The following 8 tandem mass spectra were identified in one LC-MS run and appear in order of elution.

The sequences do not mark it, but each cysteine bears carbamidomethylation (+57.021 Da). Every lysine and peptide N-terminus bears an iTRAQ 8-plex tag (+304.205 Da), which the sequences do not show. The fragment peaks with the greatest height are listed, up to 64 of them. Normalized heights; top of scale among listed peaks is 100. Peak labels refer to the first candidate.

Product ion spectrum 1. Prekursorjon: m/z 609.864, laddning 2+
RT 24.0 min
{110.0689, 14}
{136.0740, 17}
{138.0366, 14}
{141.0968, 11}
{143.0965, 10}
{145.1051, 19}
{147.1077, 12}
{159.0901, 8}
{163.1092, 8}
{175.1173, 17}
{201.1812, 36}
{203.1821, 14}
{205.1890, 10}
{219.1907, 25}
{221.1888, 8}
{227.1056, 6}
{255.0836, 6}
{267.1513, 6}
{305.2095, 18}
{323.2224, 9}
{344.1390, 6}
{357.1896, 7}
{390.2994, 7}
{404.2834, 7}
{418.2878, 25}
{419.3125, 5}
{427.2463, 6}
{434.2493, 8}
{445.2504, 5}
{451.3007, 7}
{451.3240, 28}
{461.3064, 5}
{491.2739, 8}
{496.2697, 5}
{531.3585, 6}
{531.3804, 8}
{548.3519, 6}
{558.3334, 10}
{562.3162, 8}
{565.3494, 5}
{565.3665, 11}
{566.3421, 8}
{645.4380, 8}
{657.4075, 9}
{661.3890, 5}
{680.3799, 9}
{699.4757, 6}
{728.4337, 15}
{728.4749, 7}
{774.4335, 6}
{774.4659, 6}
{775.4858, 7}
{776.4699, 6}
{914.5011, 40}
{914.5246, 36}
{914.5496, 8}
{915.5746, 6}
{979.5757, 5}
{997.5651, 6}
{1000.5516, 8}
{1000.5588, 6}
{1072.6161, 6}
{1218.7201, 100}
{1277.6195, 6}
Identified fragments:
175.1173: y1 +R
445.2504: y4 +AAQ
558.3334: y5 +L
657.4075: y6 +V
728.4337: y7 +A
562.3162: b2 +WA
661.3890: b3 +V
774.4659: b4 +L
357.1896: y3-17
1218.7201: parent
159.0901: imm W
305.2095: tag ion
Proposed sequence: WAVLAAQR
Reliability: 0.90
Could also be: none in contention
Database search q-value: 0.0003

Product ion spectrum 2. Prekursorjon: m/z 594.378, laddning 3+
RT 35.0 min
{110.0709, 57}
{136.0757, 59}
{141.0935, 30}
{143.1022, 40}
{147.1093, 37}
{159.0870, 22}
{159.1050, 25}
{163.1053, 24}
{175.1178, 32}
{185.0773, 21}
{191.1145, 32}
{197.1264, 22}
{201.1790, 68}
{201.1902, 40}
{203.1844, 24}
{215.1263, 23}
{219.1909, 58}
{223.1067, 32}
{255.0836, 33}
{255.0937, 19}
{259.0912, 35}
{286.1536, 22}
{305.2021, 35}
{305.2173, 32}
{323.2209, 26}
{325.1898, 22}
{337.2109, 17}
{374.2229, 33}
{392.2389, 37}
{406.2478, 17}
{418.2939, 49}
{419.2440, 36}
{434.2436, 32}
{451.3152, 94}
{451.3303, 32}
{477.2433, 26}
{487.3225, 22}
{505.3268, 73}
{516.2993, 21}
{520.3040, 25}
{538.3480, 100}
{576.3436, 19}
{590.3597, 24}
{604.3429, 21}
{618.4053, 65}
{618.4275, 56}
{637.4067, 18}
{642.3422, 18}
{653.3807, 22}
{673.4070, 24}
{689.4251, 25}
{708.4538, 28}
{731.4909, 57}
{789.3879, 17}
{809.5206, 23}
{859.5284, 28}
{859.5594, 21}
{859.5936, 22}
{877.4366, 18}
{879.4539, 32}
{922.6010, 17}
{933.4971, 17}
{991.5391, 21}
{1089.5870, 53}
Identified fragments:
451.3152: y1 +K
538.3480: y2 +S
637.4067: y3 +V
708.4538: y4 +A
922.6010: y6 +LT
392.2389: b1 +S
505.3268: b2 +I
618.4053: b3 +L
731.4909: b4 +I
859.5594: b5 +Q
487.3225: b2-18
Proposed sequence: SILIQLTAVSK
Reliability: 0.99
Could also be: none in contention
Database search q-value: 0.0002

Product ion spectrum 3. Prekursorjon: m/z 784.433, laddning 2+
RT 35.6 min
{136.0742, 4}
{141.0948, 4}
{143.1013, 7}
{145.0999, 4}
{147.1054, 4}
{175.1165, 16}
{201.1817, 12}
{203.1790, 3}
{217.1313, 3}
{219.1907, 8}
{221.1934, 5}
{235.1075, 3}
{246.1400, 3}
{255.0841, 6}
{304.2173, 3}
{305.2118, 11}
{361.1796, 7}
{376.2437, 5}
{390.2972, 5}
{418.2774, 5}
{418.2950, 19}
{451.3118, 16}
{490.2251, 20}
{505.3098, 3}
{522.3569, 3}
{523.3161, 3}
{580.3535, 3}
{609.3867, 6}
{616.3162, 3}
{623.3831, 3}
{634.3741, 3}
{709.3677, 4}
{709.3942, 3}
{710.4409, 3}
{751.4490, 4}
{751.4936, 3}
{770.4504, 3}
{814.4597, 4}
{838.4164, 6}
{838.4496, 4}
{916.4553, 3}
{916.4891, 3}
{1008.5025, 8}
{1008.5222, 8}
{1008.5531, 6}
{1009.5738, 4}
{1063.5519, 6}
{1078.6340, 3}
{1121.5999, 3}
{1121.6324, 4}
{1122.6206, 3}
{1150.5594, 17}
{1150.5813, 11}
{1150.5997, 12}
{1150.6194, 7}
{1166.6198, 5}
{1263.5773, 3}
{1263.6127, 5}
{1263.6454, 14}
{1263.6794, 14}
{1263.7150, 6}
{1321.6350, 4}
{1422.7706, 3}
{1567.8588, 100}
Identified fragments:
175.1165: y1 +R
361.1796: y3 +AD
490.2251: y4 +E
916.4891: y8
1063.5519: y9 +F
1150.5813: y10 +S
418.2950: b1 +I
1078.6340: b7
634.3741: b3-18
390.2972: a1
1567.8588: parent
305.2118: tag ion
Proposed sequence: ISFVVLDEADR
Reliability: 0.99
Could also be: none in contention
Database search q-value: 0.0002

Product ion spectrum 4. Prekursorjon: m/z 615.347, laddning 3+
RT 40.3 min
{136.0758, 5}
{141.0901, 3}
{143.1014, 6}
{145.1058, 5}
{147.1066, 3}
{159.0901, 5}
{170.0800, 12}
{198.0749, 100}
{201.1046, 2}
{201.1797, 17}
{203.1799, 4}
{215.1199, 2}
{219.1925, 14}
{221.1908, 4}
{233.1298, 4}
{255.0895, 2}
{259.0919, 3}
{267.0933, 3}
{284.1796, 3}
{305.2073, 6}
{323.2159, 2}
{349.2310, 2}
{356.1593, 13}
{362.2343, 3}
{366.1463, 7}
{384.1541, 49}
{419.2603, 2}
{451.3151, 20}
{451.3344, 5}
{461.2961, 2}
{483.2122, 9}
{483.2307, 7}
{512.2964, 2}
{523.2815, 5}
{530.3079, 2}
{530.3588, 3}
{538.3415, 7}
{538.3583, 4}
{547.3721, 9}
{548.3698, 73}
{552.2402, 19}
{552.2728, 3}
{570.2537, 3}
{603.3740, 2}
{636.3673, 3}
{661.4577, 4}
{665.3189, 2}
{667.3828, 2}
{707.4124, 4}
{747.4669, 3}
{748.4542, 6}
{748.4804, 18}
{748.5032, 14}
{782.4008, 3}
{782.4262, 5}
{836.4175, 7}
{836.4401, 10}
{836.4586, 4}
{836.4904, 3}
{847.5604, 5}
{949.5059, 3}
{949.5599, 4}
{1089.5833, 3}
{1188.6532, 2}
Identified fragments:
451.3151: y1 +K
538.3583: y2 +S
667.3828: y3 +E
782.4262: y4 +D
523.2815: b2 +MS
636.3673: b3 +L
707.4124: b4 +A
836.4401: b5 +E
Proposed sequence: MSLAELLDESK
Reliability: 0.90
Could also be: none in contention
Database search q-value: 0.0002

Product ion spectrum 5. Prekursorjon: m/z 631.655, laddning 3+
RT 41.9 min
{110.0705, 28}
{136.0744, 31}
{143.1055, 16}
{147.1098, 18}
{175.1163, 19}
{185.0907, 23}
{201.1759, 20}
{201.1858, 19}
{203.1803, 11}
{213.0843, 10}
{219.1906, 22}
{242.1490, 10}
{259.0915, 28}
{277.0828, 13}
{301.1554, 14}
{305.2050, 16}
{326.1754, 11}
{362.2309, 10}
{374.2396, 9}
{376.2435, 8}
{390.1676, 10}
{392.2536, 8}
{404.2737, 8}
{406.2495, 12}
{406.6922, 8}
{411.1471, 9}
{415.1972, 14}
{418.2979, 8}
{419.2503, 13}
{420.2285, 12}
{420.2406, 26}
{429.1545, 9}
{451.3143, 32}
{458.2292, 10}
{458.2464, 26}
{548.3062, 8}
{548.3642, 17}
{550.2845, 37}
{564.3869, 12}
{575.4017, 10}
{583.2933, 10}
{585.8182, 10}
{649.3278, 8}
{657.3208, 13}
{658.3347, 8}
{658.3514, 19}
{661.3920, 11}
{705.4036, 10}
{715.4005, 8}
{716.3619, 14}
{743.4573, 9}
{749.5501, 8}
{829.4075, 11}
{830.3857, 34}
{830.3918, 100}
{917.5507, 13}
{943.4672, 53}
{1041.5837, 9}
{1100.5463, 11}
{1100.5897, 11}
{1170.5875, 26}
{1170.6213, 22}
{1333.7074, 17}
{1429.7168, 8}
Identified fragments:
658.3514: b3 +THD
830.3918: b5 +GD
943.4672: b6 +I
550.2845: b8^2+ +VG
1170.6213: b9 +A
406.6922: b5-18^2+
242.1490: internal-GAI
390.1676: internal-IM[+15.9949]E
110.0705: imm H
Proposed sequence: THDGDIVGAIM[+15.9949]ELTT
Reliability: 0.90
Could also be: none in contention
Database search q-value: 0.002

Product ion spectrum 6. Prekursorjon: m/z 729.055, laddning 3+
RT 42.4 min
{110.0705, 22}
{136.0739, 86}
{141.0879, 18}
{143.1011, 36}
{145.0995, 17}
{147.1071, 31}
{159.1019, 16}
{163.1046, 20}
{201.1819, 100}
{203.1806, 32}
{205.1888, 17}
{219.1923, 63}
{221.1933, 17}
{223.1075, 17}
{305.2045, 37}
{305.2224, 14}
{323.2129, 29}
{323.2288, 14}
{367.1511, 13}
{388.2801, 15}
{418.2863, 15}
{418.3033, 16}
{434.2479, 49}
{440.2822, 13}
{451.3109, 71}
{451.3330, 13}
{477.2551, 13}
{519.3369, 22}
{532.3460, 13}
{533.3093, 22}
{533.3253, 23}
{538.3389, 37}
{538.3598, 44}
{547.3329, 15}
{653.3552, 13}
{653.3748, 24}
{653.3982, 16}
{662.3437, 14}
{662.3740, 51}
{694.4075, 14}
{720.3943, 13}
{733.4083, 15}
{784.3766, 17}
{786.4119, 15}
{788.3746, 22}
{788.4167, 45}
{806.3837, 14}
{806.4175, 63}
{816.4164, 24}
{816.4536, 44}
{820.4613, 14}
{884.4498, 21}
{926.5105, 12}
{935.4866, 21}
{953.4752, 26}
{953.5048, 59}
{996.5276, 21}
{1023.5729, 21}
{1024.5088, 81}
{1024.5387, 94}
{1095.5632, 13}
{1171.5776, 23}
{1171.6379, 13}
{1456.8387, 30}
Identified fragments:
451.3109: y1 +K
538.3598: y2 +S
653.3748: y3 +D
816.4536: y4 +Y
434.2479: b1 +E
547.3329: b2 +L
662.3740: b3 +D
806.4175: b5 +GS
953.4752: b6 +F
1024.5387: b7 +A
1171.5776: b8 +F
788.4167: b5-18
935.4866: b6-18
519.3369: a2
996.5276: a7
136.0739: imm Y
Proposed sequence: ELDGSFAFVVYDSK
Reliability: 0.99
Could also be: none in contention
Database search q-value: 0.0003

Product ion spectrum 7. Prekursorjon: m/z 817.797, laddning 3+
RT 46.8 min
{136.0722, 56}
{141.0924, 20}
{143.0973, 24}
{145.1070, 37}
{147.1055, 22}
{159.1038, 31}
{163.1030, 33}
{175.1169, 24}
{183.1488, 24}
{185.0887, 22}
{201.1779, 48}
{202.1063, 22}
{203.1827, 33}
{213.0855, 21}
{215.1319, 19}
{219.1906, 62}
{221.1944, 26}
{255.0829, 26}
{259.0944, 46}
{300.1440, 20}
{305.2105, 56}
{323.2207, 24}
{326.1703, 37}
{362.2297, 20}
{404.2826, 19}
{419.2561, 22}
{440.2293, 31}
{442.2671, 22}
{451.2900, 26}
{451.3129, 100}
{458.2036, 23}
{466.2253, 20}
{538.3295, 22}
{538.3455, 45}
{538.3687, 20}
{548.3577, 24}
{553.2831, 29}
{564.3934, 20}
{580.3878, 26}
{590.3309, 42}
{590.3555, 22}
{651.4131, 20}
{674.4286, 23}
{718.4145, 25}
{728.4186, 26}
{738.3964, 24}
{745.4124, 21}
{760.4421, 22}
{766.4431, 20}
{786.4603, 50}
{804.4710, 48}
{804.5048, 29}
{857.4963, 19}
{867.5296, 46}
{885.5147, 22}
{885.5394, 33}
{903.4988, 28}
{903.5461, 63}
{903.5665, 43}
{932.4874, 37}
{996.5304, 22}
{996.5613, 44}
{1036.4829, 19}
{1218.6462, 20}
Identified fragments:
451.3129: y1 +K
538.3455: y2 +S
766.4431: y4 +DI
996.5613: y6 +ET
362.2297: b1 +G
590.3555: b3 +LD
804.4710: b5 +LT
903.5461: b6 +V
786.4603: b5-18
885.5394: b6-18
326.1703: internal-PLD
305.2105: tag ion
Proposed sequence: GLDLTVPLDNIETDISK
Reliability: 0.90
Could also be: none in contention
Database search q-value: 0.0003

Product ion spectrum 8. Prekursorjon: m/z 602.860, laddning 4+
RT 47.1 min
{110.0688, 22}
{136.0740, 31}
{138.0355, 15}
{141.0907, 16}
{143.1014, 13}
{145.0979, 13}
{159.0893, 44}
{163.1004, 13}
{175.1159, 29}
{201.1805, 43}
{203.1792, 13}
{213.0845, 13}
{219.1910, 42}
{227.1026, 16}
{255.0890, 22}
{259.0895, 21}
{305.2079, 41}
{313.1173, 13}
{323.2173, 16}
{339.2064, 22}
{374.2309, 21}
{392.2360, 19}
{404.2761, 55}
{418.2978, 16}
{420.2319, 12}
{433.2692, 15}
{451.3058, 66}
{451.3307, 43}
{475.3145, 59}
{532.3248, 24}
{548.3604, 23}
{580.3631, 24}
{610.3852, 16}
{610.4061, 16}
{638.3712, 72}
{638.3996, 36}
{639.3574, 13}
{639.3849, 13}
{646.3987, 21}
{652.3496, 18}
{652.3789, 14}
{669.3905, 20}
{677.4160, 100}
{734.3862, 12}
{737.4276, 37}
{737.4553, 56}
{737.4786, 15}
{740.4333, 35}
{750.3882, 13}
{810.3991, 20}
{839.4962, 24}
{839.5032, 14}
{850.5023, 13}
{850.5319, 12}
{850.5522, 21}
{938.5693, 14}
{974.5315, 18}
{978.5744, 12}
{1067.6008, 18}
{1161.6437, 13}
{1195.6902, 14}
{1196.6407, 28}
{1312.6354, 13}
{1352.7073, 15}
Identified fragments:
451.3058: y1 +K
580.3631: y2 +E
677.4160: y3 +P
339.2064: y3^2+
404.2761: b1 +V
475.3145: b2 +A
638.3712: b3 +Y
737.4553: b4 +V
850.5319: b5 +L
978.5744: b6 +Q
1161.6437: b9-18
610.3852: a3
136.0740: imm Y
305.2079: tag ion
Proposed sequence: VAYVLQGSGVAGIVLPEK
Reliability: 0.90
Could also be: none in contention
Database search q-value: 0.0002

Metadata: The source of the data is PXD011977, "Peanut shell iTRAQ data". The origin of the sample is Arachis hypogaea. Experimental condition: run type: fraction series; material: shell; extract: high-pH reversed-phase peptide fraction; itraq channels: mixed treatment conditions. Digestion enzyme: trypsin. The mass spectrometer was TripleTOF 5600.